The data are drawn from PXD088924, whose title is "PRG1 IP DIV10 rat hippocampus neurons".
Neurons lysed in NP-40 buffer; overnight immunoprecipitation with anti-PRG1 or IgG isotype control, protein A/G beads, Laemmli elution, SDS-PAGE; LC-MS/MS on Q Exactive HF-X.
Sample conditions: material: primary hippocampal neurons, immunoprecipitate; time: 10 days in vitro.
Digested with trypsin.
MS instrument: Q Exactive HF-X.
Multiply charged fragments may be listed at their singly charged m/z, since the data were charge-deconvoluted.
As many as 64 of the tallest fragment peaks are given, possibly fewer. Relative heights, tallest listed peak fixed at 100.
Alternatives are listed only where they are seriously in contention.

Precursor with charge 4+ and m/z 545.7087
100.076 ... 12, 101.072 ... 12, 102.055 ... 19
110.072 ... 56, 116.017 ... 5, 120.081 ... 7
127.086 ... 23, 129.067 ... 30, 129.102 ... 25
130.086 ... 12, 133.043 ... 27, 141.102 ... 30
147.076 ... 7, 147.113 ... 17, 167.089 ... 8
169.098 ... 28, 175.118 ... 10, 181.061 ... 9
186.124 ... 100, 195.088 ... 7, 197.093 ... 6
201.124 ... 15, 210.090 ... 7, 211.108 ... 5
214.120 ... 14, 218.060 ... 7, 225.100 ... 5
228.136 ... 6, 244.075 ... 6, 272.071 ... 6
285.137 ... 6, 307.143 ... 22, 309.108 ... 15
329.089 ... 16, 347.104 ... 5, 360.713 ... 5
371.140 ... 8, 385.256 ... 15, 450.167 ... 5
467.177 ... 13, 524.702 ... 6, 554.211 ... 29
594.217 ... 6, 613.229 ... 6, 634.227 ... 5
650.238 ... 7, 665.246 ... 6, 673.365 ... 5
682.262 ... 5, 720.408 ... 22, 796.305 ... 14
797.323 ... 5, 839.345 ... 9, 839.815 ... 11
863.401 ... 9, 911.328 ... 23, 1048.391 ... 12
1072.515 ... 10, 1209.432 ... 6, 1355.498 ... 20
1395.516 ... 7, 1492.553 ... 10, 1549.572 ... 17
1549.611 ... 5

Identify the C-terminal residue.
It is lysine (K).

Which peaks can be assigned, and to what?
| m/z | ion |
|---|---|
| 186.124 | a2 |
| 110.072 | immonium H |
| 129.067 | int. GA |
| 554.211 | y4 |
| 133.043 | immonium C(cam) |
| 129.102 | y1-18 |
| 911.328 | y7 |
| 307.143 | y2 |
| 1355.498 | y10 |
| 102.055 | immonium E |
| 147.113 | y1 |
| 1549.572 | y12 |
| 329.089 | int. EC[+57.0215]G-18 |
| 214.120 | b2 |
| 796.305 | y6 |
| 467.177 | y3 |
| 101.072 | immonium Q |
| 1048.391 | y8 |
| 130.086 | y1-17 |
| 1492.553 | y11 |
| 195.088 | int. GH |
| 120.081 | immonium F |
| 218.060 | int. C[+57.0215]G |
| 665.246 | y5-17 |
| 197.093 | b2-17 |
| 524.702 | y8^2 |
| 613.229 | y15^3 |
| 285.137 | int. HF |
| 682.262 | y5 |
| 347.104 | int. EC[+57.0215]G |

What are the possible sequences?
{"NVEC[+57.0215]GAGHFC[+57.0215]HDNQSC[+57.0215]C[+57.0215]K": "99%"}

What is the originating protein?
Progranulin (Grn, P23785), residues 513 to 530.

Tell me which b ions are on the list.
b2.

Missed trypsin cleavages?
Missed cleavages: none.